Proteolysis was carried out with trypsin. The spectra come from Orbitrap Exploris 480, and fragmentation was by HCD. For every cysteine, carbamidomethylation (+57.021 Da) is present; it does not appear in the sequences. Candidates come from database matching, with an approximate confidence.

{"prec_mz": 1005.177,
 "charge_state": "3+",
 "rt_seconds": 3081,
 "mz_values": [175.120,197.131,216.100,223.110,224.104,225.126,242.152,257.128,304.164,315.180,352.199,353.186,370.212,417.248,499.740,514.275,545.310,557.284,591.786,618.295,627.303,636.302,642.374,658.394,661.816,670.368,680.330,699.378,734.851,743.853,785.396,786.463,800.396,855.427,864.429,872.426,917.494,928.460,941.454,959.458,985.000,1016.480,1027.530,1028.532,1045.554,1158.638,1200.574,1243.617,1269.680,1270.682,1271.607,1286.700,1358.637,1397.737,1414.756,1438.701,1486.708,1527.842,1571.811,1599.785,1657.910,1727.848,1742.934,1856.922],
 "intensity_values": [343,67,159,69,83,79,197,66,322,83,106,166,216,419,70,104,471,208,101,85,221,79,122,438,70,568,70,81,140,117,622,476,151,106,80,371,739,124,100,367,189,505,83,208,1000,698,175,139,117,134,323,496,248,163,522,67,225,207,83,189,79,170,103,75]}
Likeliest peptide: RSAGGQLN[+0.9840]SSGPSASQLQQLQMQLQLER
Probability: 99%
Could also be: none in contention
Molecular formula: C123H209N41O45S; Theoretical neutral mass: 3012.5047 Da; Cleavages seen: 21 of 27; Observed mass: 3012.509 Da; Order taken from the database: R1-A3, G4-Q6, P12-S13, M22-Q23
What each peak is: y1 +R (175.120), y2 +E (304.164), y3 +L (417.248), y4 +Q (545.310), y5 +L (658.394), y7 +MQ (917.494), y8 +Q (1045.554), y9 +L (1158.638), y10 +Q (1286.700), y11 +Q (1414.756), y12 +L (1527.842), y14 +SQ (1742.934), b3 +RSA (315.180), b6 +GGQ (557.284), b7 +L (670.368), b8 +N[+0.9840] (785.396), b9 +S (872.426), b10 +S (959.458), b11 +G (1016.480), b13 +PS (1200.574), b14 +A (1271.607), b14^2 (636.302), b15 +S (1358.637), b16 +Q (1486.708), b16^2 (743.853), b17 +L (1599.785), b17^2 (800.396), b18 +Q (1727.848), b18^2 (864.429), b19^2 +Q (928.460), b20^2 +L (985.000), y8-17 (1028.532), y8-18^2 (514.275), y10-17 (1269.680), y11-17 (1397.737), b10-18 (941.454), b11-18^2 (499.740), b13-18^2 (591.786), b14-18^2 (627.303), b16-18^2 (734.851), b18-18^2 (855.427), a7 (642.374), a14 (1243.617), int SQ (216.100), int QL (242.152), int QQ (257.128), int QLQ (370.212), y10-17 isotope (1270.682)